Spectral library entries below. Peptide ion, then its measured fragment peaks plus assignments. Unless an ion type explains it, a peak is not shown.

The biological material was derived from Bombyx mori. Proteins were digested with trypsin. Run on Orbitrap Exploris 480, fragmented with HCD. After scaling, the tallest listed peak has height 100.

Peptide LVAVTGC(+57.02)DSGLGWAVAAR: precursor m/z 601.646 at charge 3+
- 158.093 (11) (y1-NH3)
- 159.092 (81) (imm(W))
- 171.113 (13) (internal VA)
- 173.129 (5) (internal VT-CO)
- 175.119 (33) (y1)
- 185.165 (50) (a2)
- 201.124 (8) (internal VT)
- 213.160 (41) (b2)
- 229.131 (7) (y2-NH3)
- 242.150 (4) (internal AVA)
- 244.109 (17) (internal GW)
- 246.156 (9) (y2)
- 272.161 (5) (internal AVT)
- 276.065 (4) (internal C(+57.02)D)
- 284.198 (30) (b3)
- 300.167 (9) (y3-NH3)
- 315.144 (7) (internal GWA)
- 317.194 (33) (y3)
- 319.106 (4) (internal TGC(+57.02))
- 328.680 (7) (y6-NH3 2+)
- 355.272 (5) (a4)
- 383.267 (7) (b4)
- 416.263 (50) (y4)
- 434.135 (8) (internal TGC(+57.02)D)
- 487.300 (100) (y5)
- 673.381 (31) (y6)
- 730.403 (91) (y7)
- 942.439 (5) (b10-H2O)
- 960.450 (8) (b10)
- 987.547 (11) (y10)
- 1102.567 (9) (y11)
Posterior probability: 99%

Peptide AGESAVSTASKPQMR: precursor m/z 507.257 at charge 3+
- 158.093 (5) (y1-NH3)
- 159.076 (28) (internal SA)
- 161.093 (7) (internal ST-CO)
- 171.077 (13) (internal ST-H2O)
- 171.113 (9) (internal AV)
- 173.092 (6) (internal TA)
- 175.119 (22) (y1)
- 187.071 (31) (internal GE)
- 187.106 (10) (internal VS)
- 189.087 (9) (internal ST)
- 198.125 (5) (internal SK-H2O)
- 199.072 (11) (internal ES-H2O)
- 216.135 (21) (internal SK)
- 217.081 (10) (internal ES)
- 230.113 (9) (a3)
- 240.134 (6) (internal SAV-H2O)
- 256.093 (15) (internal GES-H2O)
- 258.108 (16) (b3)
- 258.145 (15) (internal SAV)
- 270.109 (8) (internal ESA-H2O)
- 274.105 (14) (internal GES)
- 288.120 (8) (internal ESA)
- 327.128 (19) (b4-H2O)
- 345.137 (11) (b4)
- 409.223 (17) (y7 2+)
- 450.739 (7) (y8-H2O 2+)
- 459.745 (19) (y8 2+)
- 494.259 (10) (y9-H2O 2+)
- 503.262 (56) (y9 2+)
- 514.244 (9) (y4-NH3)
- 531.271 (100) (y4)
- 552.796 (25) (y10 2+)
- 588.317 (14) (y11 2+)
- 631.829 (21) (y12 2+)
- 659.371 (20) (y5)
- 724.857 (7) (y14 2+)
- 746.398 (57) (y6)
- 817.435 (47) (y7)
- 918.484 (36) (y8)
- 1005.515 (84) (y9)
- 1104.587 (14) (y10)
Posterior probability: 99%

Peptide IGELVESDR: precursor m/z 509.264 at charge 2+
- 143.118 (17) (a2)
- 158.093 (5) (y1-NH3)
- 171.113 (34) (b2)
- 175.119 (30) (y1)
- 187.071 (7) (internal GE)
- 201.122 (4) (internal VE-CO)
- 213.160 (3) (internal LV)
- 215.140 (7) (internal EL-CO)
- 229.118 (4) (internal VE)
- 243.135 (6) (internal EL)
- 272.161 (5) (a3)
- 300.156 (48) (b3)
- 303.149 (4) (y5 2+)
- 360.151 (3) (y3-NH3)
- 377.178 (18) (y3)
- 399.225 (5) (internal GELV)
- 413.240 (6) (b4)
- 488.209 (6) (y4-H2O)
- 506.221 (44) (y4)
- 605.290 (56) (y5)
- 718.374 (40) (y6)
- 847.417 (21) (y7)
- 886.428 (8) (y8-H2O)
- 904.441 (100) (y8)
Posterior probability: 99%